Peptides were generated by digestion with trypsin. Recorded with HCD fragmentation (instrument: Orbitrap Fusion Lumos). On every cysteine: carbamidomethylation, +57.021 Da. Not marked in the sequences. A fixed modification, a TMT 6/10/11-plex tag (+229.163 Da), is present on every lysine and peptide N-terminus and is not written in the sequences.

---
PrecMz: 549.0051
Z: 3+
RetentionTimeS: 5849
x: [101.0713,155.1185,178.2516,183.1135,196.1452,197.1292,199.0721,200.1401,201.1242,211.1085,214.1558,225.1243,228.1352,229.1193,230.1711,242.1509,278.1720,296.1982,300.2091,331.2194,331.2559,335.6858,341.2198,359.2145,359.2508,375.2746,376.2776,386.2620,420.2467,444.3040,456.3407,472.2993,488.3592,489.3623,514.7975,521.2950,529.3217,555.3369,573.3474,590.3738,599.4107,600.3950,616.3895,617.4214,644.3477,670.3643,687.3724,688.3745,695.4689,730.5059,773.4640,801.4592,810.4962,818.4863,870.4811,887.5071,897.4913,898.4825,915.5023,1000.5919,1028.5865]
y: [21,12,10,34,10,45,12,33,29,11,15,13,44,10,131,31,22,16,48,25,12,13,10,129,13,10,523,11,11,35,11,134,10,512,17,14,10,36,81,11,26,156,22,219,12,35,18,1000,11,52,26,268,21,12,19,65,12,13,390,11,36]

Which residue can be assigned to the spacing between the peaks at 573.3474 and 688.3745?
The interval measures 115.0271 and matches aspartate (D), residue mass 115.0269.

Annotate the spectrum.
y1 +K: 376.2776
y2 +I: 489.3623
y3 +Q: 617.4214
y4 +L: 730.5059
b1 +E: 359.2145
b2 +I: 472.2993
b3 +T: 573.3474
b4 +D: 688.3745
b5 +L: 801.4592
b6 +N: 915.5023
b7 +L: 1028.5865
y1-NH3: 359.2508
y3-H2O: 599.4107
y3-NH3: 600.3950
b3-H2O: 555.3369
b4-H2O: 670.3643
b6-H2O: 897.4913
b6-NH3: 898.4825
a1: 331.2194
a2: 444.3040
a5: 773.4640
a6: 887.5071
a7: 1000.5919
int LN-CO: 200.1401
int DL-CO: 201.1242
int LQ-CO: 214.1558
int LN: 228.1352
int DL: 229.1193
int LQ: 242.1509
int LNL: 341.2198
Q immonium: 101.0713
tag ion: 230.1711

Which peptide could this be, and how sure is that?
EITDLNLQIK (prob. 99%)

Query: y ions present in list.
y1, y2, y3 and y4.

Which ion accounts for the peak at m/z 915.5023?
Peak m/z 915.5023 -> b6: the first 6 residues (EITDLN), charge 1+.

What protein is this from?
site-specific DNA-methyltransferase (adenine-specific) (Dhaf_3954, B8FSH9), residues 485 to 494.